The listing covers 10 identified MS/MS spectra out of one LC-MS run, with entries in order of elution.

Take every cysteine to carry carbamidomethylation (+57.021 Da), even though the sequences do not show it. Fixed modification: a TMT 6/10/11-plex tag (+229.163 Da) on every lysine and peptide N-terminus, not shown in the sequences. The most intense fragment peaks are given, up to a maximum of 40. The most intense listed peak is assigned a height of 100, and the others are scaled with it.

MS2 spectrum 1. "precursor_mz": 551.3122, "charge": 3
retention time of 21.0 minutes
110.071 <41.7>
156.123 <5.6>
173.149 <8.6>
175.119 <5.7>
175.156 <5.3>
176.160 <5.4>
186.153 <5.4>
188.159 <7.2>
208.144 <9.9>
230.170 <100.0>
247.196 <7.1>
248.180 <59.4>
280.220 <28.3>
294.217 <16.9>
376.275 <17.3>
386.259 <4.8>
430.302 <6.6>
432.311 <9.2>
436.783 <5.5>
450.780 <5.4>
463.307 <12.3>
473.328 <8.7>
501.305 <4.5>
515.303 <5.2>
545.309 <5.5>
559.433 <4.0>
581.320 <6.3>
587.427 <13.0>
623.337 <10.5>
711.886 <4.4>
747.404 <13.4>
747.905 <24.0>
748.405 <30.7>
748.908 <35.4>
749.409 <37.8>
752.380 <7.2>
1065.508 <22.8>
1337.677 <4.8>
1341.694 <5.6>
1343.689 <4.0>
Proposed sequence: KPSEECSK
Confidence: 99%
PTMs: only the fixed ones; Chemical formula: C62[13C]12H125N14[15N]3O22S; Matched intensity: 37%; Organism: Oreochromis niloticus; Stretches of unproven order: P2-S3
Peak identities: 376.275 y(1)+ | 463.307 y(2)+ | 623.337 y(3)+ | 752.380 y(4)+ | 1065.508 y(7)+ | 587.427 b(1)+ | 294.217 b(1)++ | 386.259 b(3)++ | 450.780 b(4)++ | 515.303 b(5)++ | 559.433 a(1)+ | 545.309 precursor-H2O+++ | 230.170 cleaved tag

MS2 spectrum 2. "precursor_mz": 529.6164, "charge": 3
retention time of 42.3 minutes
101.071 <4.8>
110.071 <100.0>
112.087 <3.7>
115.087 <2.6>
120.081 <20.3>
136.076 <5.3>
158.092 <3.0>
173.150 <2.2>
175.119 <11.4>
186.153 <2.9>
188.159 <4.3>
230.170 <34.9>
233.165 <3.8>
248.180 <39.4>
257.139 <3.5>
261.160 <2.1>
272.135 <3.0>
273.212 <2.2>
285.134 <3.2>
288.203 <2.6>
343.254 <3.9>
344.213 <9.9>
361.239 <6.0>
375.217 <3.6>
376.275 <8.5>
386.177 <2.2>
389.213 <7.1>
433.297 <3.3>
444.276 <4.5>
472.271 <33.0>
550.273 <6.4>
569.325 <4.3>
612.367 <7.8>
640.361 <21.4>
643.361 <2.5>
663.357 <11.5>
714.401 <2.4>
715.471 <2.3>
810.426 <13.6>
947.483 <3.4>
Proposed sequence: NQPAHFLFNNR
Confidence: 99%
PTMs: only the fixed ones; Chemical formula: C69[13C]4H108N21[15N]O18; Matched intensity: 77%; Organism: Oreochromis niloticus; Stretches of unproven order: F8-N10
Peak identities: 175.119 y(1)+ | 550.273 y(4)+ | 663.357 y(5)+ | 810.426 y(6)+ | 947.483 y(7)+ | 344.213 b(1)+ | 472.271 b(2)+ | 569.325 b(3)+ | 640.361 b(4)+ | 389.213 b(5)++ | 158.092 y(1)-NH3+ | 272.135 y(2)-NH3+ | 386.177 y(3)-NH3+ | 444.276 a(2)+ | 612.367 a(4)+ | 233.165 internal FL-CO | 257.139 internal HF-CO | 261.160 internal FL | 285.134 internal HF | 101.071 immonium Q | 110.071 immonium H | 112.087 immonium R-NH3 | 120.081 immonium F | 230.170 cleaved tag

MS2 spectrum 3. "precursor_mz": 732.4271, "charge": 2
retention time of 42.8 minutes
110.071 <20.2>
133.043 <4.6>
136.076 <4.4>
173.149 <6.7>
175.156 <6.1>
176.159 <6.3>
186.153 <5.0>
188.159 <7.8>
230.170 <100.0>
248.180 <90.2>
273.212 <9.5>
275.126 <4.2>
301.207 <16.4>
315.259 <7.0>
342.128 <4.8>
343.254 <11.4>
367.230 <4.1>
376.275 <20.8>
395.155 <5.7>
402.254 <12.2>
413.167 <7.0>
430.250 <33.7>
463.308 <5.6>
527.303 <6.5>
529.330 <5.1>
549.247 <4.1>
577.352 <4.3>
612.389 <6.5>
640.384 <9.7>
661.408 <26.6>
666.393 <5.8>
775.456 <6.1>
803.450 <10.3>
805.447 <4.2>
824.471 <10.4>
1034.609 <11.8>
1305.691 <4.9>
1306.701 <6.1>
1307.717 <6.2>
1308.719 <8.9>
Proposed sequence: AEPIYPTSK
Confidence: 99%
PTMs: only the fixed ones; Chemical formula: C62[13C]8H112N12[15N]2O19; Matched intensity: 55%; Organism: Oreochromis niloticus; Stretches of unproven order: P6-T7
Peak identities: 376.275 y(1)+ | 463.308 y(2)+ | 661.408 y(4)+ | 824.471 y(5)+ | 1034.609 y(7)+ | 301.207 b(1)+ | 430.250 b(2)+ | 527.303 b(3)+ | 640.384 b(4)+ | 803.450 b(5)+ | 273.212 a(1)+ | 402.254 a(2)+ | 612.389 a(4)+ | 775.456 a(5)+ | 136.076 immonium Y | 230.170 cleaved tag

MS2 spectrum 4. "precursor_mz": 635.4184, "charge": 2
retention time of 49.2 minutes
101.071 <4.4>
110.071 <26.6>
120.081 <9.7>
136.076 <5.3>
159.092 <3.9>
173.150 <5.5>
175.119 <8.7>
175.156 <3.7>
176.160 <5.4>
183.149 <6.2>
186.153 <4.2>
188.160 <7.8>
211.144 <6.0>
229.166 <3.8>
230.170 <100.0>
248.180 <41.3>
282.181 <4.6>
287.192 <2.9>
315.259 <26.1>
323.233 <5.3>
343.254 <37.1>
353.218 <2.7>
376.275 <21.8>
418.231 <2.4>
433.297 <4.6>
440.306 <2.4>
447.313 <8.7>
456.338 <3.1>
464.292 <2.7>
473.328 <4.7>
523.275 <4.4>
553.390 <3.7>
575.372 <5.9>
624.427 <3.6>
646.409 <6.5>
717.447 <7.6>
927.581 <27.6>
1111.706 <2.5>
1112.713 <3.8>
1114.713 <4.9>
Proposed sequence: LPLAAQAK
Confidence: 99%
PTMs: only the fixed ones; Chemical formula: C53[13C]8H106N12[15N]2O14; Matched intensity: 60%; Organism: Oreochromis niloticus; Stretches of unproven order: none
Peak identities: 376.275 y(1)+ | 447.313 y(2)+ | 575.372 y(3)+ | 646.409 y(4)+ | 717.447 y(5)+ | 927.581 y(7)+ | 464.292 y(7)++ | 343.254 b(1)+ | 440.306 b(2)+ | 553.390 b(3)+ | 624.427 b(4)+ | 315.259 a(1)+ | 282.181 internal PLA | 353.218 internal PLAA | 101.071 immonium Q | 230.170 cleaved tag

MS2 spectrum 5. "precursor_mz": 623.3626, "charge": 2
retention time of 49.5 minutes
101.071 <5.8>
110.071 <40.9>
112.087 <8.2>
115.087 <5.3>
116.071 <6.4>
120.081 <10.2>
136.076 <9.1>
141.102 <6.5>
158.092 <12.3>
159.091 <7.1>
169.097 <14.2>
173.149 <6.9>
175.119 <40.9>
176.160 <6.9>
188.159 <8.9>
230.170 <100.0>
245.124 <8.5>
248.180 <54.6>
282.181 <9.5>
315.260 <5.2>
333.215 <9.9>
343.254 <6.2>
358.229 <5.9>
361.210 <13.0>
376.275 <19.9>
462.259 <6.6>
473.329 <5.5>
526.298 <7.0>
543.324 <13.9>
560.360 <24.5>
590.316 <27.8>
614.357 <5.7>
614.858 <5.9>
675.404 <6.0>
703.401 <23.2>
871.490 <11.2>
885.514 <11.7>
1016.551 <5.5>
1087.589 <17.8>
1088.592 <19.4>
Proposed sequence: MTQIPAISR
Confidence: 99%
PTMs: only the fixed ones; Chemical formula: C51[13C]4H97N14[15N]O15S; Matched intensity: 53%; Organism: Oreochromis niloticus; Stretches of unproven order: P5-A6, I7-S8
Peak identities: 175.119 y(1)+ | 543.324 y(5)+ | 885.514 y(8)+ | 361.210 b(1)+ | 462.259 b(2)+ | 590.316 b(3)+ | 703.401 b(4)+ | 871.490 b(6)+ | 158.092 y(1)-NH3+ | 245.124 y(2)-NH3+ | 526.298 y(5)-NH3+ | 333.215 a(1)+ | 675.404 a(4)+ | 614.357 precursor-H2O++ | 282.181 internal IPA | 101.071 immonium Q | 112.087 immonium R-NH3 | 230.170 cleaved tag | 614.858 precursor-H2O++ isotope

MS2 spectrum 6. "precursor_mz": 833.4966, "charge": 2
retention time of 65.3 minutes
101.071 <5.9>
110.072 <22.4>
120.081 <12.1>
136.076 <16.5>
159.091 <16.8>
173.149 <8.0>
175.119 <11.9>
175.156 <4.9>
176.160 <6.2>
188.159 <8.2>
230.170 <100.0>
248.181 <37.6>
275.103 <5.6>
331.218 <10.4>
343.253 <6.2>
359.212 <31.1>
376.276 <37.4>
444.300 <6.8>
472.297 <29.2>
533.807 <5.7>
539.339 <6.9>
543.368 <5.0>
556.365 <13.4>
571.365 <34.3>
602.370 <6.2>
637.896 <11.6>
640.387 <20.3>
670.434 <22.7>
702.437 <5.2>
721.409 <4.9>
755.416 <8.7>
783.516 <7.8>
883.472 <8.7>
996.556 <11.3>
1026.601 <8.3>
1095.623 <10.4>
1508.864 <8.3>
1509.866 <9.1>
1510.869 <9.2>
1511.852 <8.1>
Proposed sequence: ELVVLQDTYK
Confidence: 99%
PTMs: only the fixed ones; Chemical formula: C71[13C]8H130N14[15N]2O22; Matched intensity: 63%; Stretches of unproven order: none
Peak identities: 376.276 y(1)+ | 539.339 y(2)+ | 640.387 y(3)+ | 755.416 y(4)+ | 883.472 y(5)+ | 996.556 y(6)+ | 1095.623 y(7)+ | 359.212 b(1)+ | 472.297 b(2)+ | 571.365 b(3)+ | 670.434 b(4)+ | 783.516 b(5)+ | 1026.601 b(7)+ | 331.218 a(1)+ | 444.300 a(2)+ | 543.368 a(3)+ | 101.071 immonium Q | 136.076 immonium Y | 230.170 cleaved tag

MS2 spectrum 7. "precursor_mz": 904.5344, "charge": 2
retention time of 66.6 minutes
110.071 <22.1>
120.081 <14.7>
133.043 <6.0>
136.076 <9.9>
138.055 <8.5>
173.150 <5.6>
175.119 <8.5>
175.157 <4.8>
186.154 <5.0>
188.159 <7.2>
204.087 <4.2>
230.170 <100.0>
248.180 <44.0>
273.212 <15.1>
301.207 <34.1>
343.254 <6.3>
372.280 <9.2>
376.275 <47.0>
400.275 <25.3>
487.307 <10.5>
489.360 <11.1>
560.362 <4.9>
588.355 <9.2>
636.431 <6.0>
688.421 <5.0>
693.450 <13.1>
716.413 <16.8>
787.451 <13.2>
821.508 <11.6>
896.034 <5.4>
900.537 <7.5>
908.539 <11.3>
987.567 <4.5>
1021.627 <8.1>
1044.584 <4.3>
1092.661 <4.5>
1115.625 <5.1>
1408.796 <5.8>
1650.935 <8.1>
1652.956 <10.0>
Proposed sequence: AVSTQALSGAGFLK
Confidence: 99%
PTMs: only the fixed ones; Chemical formula: C76[13C]8H140N18[15N]2O23; Matched intensity: 72%; Organism: Oreochromis niloticus; Stretches of unproven order: none
Peak identities: 376.275 y(1)+ | 489.360 y(2)+ | 636.431 y(3)+ | 693.450 y(4)+ | 821.508 y(6)+ | 908.539 y(7)+ | 1021.627 y(8)+ | 1092.661 y(9)+ | 1408.796 y(12)+ | 301.207 b(1)+ | 400.275 b(2)+ | 487.307 b(3)+ | 588.355 b(4)+ | 716.413 b(5)+ | 787.451 b(6)+ | 900.537 b(7)+ | 987.567 b(8)+ | 1044.584 b(9)+ | 1115.625 b(10)+ | 273.212 a(1)+ | 372.280 a(2)+ | 560.362 a(4)+ | 688.421 a(5)+ | 120.081 immonium F | 230.170 cleaved tag

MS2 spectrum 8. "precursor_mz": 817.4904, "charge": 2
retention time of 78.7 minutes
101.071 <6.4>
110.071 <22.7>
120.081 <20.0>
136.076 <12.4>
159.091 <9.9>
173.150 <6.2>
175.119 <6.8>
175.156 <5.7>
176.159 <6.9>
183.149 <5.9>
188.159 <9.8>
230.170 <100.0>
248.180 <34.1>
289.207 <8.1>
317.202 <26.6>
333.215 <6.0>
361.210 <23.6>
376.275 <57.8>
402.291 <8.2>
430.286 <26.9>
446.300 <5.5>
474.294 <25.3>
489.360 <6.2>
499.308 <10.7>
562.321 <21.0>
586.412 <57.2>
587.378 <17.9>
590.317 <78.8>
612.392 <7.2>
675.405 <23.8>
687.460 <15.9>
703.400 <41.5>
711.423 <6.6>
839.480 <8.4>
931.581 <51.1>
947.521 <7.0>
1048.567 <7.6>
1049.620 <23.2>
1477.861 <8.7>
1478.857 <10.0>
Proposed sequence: SLCIPFTPLK
Confidence: 99%
PTMs: only the fixed ones; Chemical formula: C71[13C]8H130N14[15N]2O18S; Matched intensity: 67%; Organism: Oreochromis niloticus; Stretches of unproven order: P5-F6
Peak identities: 376.275 y(1)+ | 489.360 y(2)+ | 586.412 y(3)+ | 687.460 y(4)+ | 931.581 y(6)+ | 317.202 b(1)+ | 430.286 b(2)+ | 590.317 b(3)+ | 703.400 b(4)+ | 947.521 b(6)+ | 1048.567 b(7)+ | 289.207 a(1)+ | 402.291 a(2)+ | 562.321 a(3)+ | 675.405 a(4)+ | 120.081 immonium F | 230.170 cleaved tag

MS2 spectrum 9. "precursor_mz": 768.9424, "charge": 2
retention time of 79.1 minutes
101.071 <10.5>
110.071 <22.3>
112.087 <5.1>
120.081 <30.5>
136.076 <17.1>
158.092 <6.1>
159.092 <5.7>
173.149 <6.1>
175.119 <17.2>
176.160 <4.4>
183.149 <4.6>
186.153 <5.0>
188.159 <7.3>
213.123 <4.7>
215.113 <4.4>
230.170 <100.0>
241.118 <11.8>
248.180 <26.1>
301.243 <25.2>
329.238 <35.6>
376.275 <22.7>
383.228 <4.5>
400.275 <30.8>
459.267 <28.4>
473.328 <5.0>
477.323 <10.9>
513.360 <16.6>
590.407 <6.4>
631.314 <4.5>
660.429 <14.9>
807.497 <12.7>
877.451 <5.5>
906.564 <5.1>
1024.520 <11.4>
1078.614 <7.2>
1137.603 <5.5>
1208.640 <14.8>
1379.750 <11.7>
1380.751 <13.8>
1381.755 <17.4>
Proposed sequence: VAIFFVGDQVGR
Confidence: 99%
PTMs: only the fixed ones; Chemical formula: C69[13C]4H114N17[15N]O18; Matched intensity: 65%; Organism: Oreochromis niloticus; Stretches of unproven order: G7-D8, Q9-G11
Peak identities: 175.119 y(1)+ | 459.267 y(4)+ | 631.314 y(6)+ | 877.451 y(8)+ | 1024.520 y(9)+ | 1137.603 y(10)+ | 1208.640 y(11)+ | 329.238 b(1)+ | 400.275 b(2)+ | 513.360 b(3)+ | 660.429 b(4)+ | 807.497 b(5)+ | 906.564 b(6)+ | 1078.614 b(8)+ | 158.092 y(1)-NH3+ | 215.113 y(2)-NH3+ | 301.243 a(1)+ | 101.071 immonium Q | 112.087 immonium R-NH3 | 120.081 immonium F | 230.170 cleaved tag

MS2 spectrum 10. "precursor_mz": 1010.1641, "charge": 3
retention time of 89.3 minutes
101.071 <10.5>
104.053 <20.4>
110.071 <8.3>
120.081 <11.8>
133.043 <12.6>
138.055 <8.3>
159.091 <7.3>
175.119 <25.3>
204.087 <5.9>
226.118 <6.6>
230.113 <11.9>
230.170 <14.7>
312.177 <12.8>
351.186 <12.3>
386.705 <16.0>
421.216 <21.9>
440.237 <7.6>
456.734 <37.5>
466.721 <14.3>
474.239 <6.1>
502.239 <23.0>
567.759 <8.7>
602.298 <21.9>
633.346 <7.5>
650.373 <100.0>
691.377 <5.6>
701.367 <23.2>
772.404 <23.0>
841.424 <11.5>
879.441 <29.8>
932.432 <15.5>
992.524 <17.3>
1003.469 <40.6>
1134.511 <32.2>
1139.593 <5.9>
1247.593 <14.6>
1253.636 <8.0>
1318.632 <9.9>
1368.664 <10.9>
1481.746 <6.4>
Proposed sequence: DEQVACAMLATQLDNFLGGDPIQHR
Confidence: 99%
PTMs: only the fixed ones; Chemical formula: C126[13C]4H207N36[15N]O42S2; Matched intensity: 74%; Organism: Oreochromis niloticus; Stretches of unproven order: D1-E2, T11-Q12, G18-D20, P21-I22
Peak identities: 175.119 y(1)+ | 312.177 y(2)+ | 440.237 y(3)+ | 650.373 y(5)+ | 879.441 y(8)+ | 992.524 y(9)+ | 1139.593 y(10)+ | 1253.636 y(11)+ | 1368.664 y(12)+ | 1481.746 y(13)+ | 474.239 b(2)+ | 602.298 b(3)+ | 701.367 b(4)+ | 772.404 b(5)+ | 932.432 b(6)+ | 1003.469 b(7)+ | 1134.511 b(8)+ | 1247.593 b(9)+ | 1318.632 b(10)+ | 633.346 y(5)-NH3+ | 230.113 internal TQ | 101.071 immonium Q | 104.053 immonium M | 110.071 immonium H | 120.081 immonium F | 133.043 immonium C(cam) | 230.170 cleaved tag

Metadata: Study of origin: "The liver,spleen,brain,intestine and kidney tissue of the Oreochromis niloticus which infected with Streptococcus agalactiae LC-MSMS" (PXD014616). Sample species: Oreochromis niloticus niloticus. Recorded for this sample: fraction: 10. Protein digestion was performed with trypsin. The instrument was Q Exactive, and the fragmentation method was HCD.